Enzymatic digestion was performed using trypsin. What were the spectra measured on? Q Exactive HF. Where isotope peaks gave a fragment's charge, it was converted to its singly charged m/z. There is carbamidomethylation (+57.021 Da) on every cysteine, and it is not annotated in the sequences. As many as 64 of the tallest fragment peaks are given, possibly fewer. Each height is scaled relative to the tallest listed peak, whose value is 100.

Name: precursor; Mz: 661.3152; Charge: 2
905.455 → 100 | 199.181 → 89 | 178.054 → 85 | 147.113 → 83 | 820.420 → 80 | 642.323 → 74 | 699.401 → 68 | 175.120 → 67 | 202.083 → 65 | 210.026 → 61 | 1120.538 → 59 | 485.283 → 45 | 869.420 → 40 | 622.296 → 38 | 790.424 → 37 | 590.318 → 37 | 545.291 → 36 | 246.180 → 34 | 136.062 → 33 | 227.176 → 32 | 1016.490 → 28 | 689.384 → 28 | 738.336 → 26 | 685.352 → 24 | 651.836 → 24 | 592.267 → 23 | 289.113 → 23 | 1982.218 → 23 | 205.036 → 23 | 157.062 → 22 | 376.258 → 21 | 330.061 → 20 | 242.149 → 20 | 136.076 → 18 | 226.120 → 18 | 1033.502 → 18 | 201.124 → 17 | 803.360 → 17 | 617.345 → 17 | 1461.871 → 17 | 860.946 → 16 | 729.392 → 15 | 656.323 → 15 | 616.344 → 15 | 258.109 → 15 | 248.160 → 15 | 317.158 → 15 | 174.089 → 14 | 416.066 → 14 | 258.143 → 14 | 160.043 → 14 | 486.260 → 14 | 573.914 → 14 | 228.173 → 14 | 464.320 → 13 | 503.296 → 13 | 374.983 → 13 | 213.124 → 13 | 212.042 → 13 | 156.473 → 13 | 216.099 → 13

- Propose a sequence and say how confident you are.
  SNSQDTVTNEVK (0.99)

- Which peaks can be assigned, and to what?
  147.113 -> y1, 174.089 -> a2, 202.083 -> b2, 246.180 -> y2, 289.113 -> b3, 590.318 -> y5, 689.384 -> y6, 790.424 -> y7, 905.455 -> y8, 1016.490 -> y9-NH3, 1033.502 -> y9, 1120.538 -> y10

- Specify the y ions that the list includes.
  y1, y2, y5, y6, y7, y8, y9 and y10.

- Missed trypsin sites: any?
  No missed cleavages.